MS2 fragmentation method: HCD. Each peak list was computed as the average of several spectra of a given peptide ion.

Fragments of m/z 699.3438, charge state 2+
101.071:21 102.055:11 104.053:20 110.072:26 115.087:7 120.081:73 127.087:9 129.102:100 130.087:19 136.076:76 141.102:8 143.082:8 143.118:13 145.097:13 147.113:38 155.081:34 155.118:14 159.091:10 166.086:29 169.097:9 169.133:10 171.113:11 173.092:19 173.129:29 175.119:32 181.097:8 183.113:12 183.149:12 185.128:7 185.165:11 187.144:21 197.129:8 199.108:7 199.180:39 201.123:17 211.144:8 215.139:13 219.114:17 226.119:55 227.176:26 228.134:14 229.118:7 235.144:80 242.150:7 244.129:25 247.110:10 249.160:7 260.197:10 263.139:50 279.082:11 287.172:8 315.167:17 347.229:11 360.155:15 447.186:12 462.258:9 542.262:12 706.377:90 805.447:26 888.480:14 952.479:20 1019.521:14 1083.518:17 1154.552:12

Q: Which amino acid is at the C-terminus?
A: Lysine, i.e. K.

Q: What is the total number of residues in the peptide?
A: It contains 13 residues.

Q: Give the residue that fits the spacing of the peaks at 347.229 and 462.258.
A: Taking the difference yields 115.029, in agreement with aspartate (D), residue mass 115.027.

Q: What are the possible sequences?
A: ATAAMM[Oxidation]VPFDSIK
Confidence in the match: high, 98%
Alternatives: n/a

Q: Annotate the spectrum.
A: y1-H2O = 129.102 | y6 = 706.377 | immonium F = 120.081 | b3-H2O = 226.119 | y1 = 147.113 | b2-H2O = 155.081 | y7 = 805.447 | b3 = 244.129 | immonium M = 104.053 | y8 = 952.479 | y1-NH3 = 130.087 | b2 = 173.092 | y9 = 1083.518 | b4 = 315.167 | int. PFD = 360.155 | y9-CH4SO = 1019.521 | y8-CH4SO = 888.480 | a2 = 145.097 | int. PFDS = 447.186 | y10 = 1154.552 | y9²⁺ = 542.262 | y3 = 347.229 | y2 = 260.197 | y4 = 462.258 | a4 = 287.172

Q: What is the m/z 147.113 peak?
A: You are looking at y1 at m/z 147.113, which corresponds to the last residue (K), charge 1+.

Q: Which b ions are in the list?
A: b2, b3 and b4.

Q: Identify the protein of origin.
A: Protein YdgH (ydgH, P76177), residues 254 to 266.

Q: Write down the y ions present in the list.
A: y1, y2, y3, y4, y6, y7, y8, y9 and y10.